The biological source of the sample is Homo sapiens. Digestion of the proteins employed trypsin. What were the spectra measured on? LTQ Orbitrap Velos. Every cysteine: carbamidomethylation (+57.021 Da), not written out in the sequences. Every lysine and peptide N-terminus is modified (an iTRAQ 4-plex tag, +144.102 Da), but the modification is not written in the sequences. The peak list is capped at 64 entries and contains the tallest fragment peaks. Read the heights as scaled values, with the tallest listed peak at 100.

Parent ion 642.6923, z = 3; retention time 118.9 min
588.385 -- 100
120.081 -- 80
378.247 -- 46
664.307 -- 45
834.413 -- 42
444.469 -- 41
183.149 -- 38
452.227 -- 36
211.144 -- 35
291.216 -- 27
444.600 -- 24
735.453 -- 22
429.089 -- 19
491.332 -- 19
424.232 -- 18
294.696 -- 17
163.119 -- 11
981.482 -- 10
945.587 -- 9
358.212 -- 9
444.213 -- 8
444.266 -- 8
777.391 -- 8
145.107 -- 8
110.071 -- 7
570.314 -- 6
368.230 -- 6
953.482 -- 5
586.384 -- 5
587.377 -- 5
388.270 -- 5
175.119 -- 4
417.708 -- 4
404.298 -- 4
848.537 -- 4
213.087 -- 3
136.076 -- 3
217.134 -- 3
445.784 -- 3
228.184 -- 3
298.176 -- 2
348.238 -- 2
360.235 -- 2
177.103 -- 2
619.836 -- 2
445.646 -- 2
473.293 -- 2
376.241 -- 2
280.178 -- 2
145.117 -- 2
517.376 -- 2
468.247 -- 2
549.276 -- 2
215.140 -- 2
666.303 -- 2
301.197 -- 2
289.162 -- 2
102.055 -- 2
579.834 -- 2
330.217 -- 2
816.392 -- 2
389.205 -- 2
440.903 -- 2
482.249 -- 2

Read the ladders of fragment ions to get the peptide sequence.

The precursor at m/z 642.6923, charge 3+, has a neutral mass of 1925.055 Da.

The y series goes from the C-terminus, and its starting value is water plus a proton (19.018):
y1 291.216: +272.198 = K(+144.10)
y2 378.247: +87.031 = S
y3 491.332: +113.085 = L/I
y4 588.385: +97.053 = P
y5 735.453: +147.068 = F
y6 848.537: +113.084 = L/I
y7 945.587: +97.050 = P
Final y -> MH+: 980.48 = a stretch that the mass alone does not identify

In the b series, reading runs from the N-terminus and begins at a proton (1.007):
b2 289.162: +288.155 = a gap that could be G + S, after taking off the terminal +144.10
b3 452.227: +163.065 = Y
b4 549.276: +97.049 = P
b5 664.307: +115.031 = D
b6 777.391: +113.084 = L/I
b7 834.413: +57.022 = G
b8 981.482: +147.069 = F

Combined: {288.155}YPDLGFPLFPLSK. These steps give only the mass of each gap. Read L as L or I.

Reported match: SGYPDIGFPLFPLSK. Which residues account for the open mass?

288.155 = [iTRAQ4plex]-SG (calculated 288.156)
The peptide's calculated mass is 1925.054 Da.

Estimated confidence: almost certain, 99%
Ions assigned: 120.08 (imm F), 136.08 (imm Y), 183.15 (PL-CO internal), 211.14 (PL internal), 213.09 (PD internal), 289.16 (b2+), 291.22 (y1+), 294.70 (y4++), 298.18 (PLS internal), 358.21 (FPL internal), 360.24 (y2-H2O+), 368.23 (y5++), 378.25 (y2+), 424.23 (a3+), 452.23 (b3+), 491.33 (y3+), 549.28 (b4+), 588.39 (y4+), 664.31 (b5+), 735.45 (y5+), 777.39 (b6+), 834.41 (b7+), 848.54 (y6+), 945.59 (y7+), 953.48 (a8+), 981.48 (b8+)